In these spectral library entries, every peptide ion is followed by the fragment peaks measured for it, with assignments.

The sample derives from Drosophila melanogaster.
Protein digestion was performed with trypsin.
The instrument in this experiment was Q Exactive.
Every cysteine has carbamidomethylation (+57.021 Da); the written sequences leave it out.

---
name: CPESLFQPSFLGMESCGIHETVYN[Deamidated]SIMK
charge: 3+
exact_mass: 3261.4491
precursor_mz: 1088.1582
mz: [227.102,241.063,258.090,276.133,278.152,296.123,314.138,332.160,387.132,391.237,439.127,445.244,456.153,457.143,474.164,478.268,541.243,552.211,559.254,569.238,587.247,593.295,611.791,702.344,706.321,716.305,734.316,751.342,756.357,762.347,820.370,844.364,845.357,855.427,862.374,956.474,978.927,1035.471,1082.486,1085.512,1109.005,1152.514,1192.051,1201.049,1202.528,1222.575,1256.091,1256.567,1316.573,1338.613,1392.682,1395.652,1445.620,1552.712,1639.739,1645.723,1768.785,1808.795,1923.831,1956.851,1958.822,2069.944,2070.913,2401.090]
rel: [110,84,186,117,281,95,78,98,610,96,100,72,259,76,345,650,112,119,213,415,341,460,74,78,124,94,288,163,313,79,75,121,83,96,435,196,137,117,115,170,96,73,104,1000,147,355,106,312,94,156,146,72,91,95,224,76,152,129,222,267,93,87,78,112]
annotation: ["internal-PE",null,"b2+","internal-FQ","y2+",null,null,"internal-PSF","b3+","y3+",null,"internal-PSFL","b4-H2O+",null,"b4+","y4+",null,null,"a5+","b5-H2O+","b5+","y5+","y10++","internal-PESLFQ","a6+","b6-H2O+","b6+",null,"y6+",null,"y14++","b7-H2O+",null,"y7+","b7+","y8+","y17++","y18++","p-NH3+++","y9+","y19++","y20++",null,"y21++",null,"y10+",null,"y22-NH3++",null,"y23++","y12+",null,null,"y13+","y14+",null,"y15+",null,null,"y17+",null,"y18+",null,"y21+"]
Estimated confidence: confident

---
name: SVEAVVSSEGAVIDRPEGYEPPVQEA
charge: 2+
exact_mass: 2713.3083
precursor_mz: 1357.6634
mz: [187.107,204.087,210.024,294.181,316.150,325.112,329.146,369.175,387.186,422.240,468.244,486.252,543.277,551.280,585.325,640.329,672.353,1016.464,1122.633,1124.616,1215.548,1371.655,1486.684,1499.761,1599.758,1698.818,1726.878,1826.896,1945.949,1955.953,2042.951,2046.993,2047.971,2074.996,2130.015,2229.044]
rel: [31,44,51,24,27,152,32,38,161,82,110,168,48,31,36,1000,31,29,121,30,32,84,111,113,242,107,39,216,96,43,108,110,93,754,264,118]
annotation: ["b2+",null,null,"internal-PPV","b3+",null,"y3-H2O+","b4-H2O+","b4+","internal-PPVQ","b5-H2O+","b5+","y5+","internal-PPVQE","b6+","y6+","b7+",null,null,null,"y11+","y12+","y13+","b15+","y14+","y15+",null,"y17+","b19+","y18+","y19+","a20+",null,"b20+","y20+","y21+"]
Estimated confidence: confident